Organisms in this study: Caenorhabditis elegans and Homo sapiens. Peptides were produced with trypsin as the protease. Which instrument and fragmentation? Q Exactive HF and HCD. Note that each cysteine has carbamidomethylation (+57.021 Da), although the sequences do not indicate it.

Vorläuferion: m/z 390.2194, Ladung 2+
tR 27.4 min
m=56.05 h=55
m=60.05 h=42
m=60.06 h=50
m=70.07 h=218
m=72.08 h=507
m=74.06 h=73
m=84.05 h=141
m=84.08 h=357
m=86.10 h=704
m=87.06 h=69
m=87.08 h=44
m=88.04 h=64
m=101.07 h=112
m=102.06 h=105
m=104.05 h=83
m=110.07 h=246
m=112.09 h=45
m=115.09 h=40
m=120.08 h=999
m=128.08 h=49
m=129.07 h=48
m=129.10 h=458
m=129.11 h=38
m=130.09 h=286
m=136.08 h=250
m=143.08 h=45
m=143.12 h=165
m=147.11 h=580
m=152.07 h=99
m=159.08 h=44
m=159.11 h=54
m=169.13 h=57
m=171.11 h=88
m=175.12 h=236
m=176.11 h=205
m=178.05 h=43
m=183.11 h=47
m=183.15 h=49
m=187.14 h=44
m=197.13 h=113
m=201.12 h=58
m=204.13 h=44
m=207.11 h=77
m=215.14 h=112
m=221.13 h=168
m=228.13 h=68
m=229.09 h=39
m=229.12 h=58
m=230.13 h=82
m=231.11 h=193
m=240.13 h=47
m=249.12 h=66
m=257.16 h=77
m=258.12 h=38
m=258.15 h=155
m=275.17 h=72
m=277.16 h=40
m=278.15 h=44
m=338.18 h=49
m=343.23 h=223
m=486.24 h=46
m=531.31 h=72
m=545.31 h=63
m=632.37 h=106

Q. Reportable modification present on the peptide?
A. Nope.

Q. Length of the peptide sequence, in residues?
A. Length: 7 residues.

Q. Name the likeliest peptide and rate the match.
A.
1. FTSTPVK (prob. 85%)
2. something unlisted (prob. 15%)

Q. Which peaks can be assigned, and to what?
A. S immonium (60.05), P immonium (70.07), V immonium (72.08), T immonium (74.06), K-NH3 immonium (84.08), F immonium (120.08), y1-H2O (129.10), y1-NH3 (130.09), y1 (147.11), a2 (221.13), b2-H2O (231.11), b2 (249.12), y3 (343.23), y5 (531.31), y6 (632.37)

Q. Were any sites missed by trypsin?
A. None present.

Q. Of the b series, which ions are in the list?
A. b2.

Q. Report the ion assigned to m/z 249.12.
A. Assignment for m/z 249.12: b2, i.e. the first 2 residues (FT), charge 1+.